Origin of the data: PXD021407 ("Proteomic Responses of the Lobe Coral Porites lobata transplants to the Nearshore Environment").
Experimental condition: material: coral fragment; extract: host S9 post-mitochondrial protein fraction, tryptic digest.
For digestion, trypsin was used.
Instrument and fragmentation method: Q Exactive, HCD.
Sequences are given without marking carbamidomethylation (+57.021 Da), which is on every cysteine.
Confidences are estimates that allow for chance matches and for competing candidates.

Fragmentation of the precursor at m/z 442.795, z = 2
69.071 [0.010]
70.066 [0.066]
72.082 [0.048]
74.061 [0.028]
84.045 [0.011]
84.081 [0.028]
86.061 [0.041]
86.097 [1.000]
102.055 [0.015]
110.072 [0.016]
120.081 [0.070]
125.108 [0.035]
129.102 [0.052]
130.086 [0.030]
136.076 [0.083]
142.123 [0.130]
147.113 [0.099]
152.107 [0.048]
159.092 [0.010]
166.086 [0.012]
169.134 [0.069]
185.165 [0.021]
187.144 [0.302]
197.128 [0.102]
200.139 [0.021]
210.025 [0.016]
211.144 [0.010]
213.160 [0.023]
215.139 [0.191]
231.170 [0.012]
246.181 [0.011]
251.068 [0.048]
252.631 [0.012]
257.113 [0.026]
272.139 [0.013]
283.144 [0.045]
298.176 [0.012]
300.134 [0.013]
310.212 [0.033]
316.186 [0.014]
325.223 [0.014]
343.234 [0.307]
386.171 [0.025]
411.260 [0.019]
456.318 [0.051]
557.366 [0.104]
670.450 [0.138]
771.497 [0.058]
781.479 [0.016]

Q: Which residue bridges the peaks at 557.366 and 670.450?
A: Observed difference: 113.084. Matching residue: leucine or isoleucine (L/I). Residue mass: 113.084.

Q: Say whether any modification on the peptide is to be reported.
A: None to report.

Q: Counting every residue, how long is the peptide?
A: The peptide has 8 residues.

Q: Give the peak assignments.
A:
- 147.113: y1 +K
- 246.181: y2 +V
- 343.234: y3 +P
- 456.318: y4 +L
- 557.366: y5 +T
- 670.450: y6 +I
- 771.497: y7 +T
- 215.139: b2 +LT
- 129.102: y1-H2O
- 130.086: y1-NH3
- 325.223: y3-H2O
- 197.128: b2-H2O
- 310.212: b3-H2O
- 411.260: b4-H2O
- 187.144: a2
- 211.144: internal-LP
- 298.176: internal-TIT-H2O
- 316.186: internal-TIT
- 70.066: immonium P
- 72.082: immonium V
- 74.061: immonium T
- 84.081: immonium K-NH3
- 86.097: immonium L/I

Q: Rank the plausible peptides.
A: LTITLPVK (prob. 99%)

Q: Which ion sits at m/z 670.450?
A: The ion y6 accounts for m/z 670.450: the last 6 residues (ITLPVK), charge 1+.